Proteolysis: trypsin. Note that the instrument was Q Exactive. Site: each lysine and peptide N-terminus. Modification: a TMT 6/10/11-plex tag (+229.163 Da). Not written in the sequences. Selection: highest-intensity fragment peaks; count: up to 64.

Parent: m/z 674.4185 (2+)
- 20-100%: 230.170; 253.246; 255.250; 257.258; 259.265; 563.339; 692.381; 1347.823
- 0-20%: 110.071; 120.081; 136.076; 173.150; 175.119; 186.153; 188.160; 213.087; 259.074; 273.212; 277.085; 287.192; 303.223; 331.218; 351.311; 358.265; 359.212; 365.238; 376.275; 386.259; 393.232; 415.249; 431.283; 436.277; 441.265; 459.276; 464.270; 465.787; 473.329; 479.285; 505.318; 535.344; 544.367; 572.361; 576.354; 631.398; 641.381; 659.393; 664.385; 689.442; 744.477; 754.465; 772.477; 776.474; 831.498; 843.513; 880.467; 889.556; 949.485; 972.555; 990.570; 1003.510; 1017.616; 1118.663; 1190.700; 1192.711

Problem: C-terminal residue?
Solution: K, lysine.

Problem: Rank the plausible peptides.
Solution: {"TQLSLAEK": "99%"}

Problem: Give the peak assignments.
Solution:
* 376.28 = y(1)
* 505.32 = y(2)
* 576.35 = y(3)
* 689.44 = y(4)
* 776.47 = y(5)
* 889.56 = y(6)
* 1017.62 = y(7)
* 331.22 = b(1)
* 459.28 = b(2)
* 572.36 = b(3)
* 659.39 = b(4)
* 772.48 = b(5)
* 843.51 = b(6)
* 972.56 = b(7)
* 358.27 = y(1)-H2O
* 436.28 = y(6)-H2O++
* 441.27 = b(2)-H2O
* 641.38 = b(4)-H2O
* 754.47 = b(5)-H2O
* 303.22 = a(1)
* 431.28 = a(2)
* 544.37 = a(3)
* 631.40 = a(4)
* 744.48 = a(5)
* 1347.82 = parent
* 230.17 = cleaved tag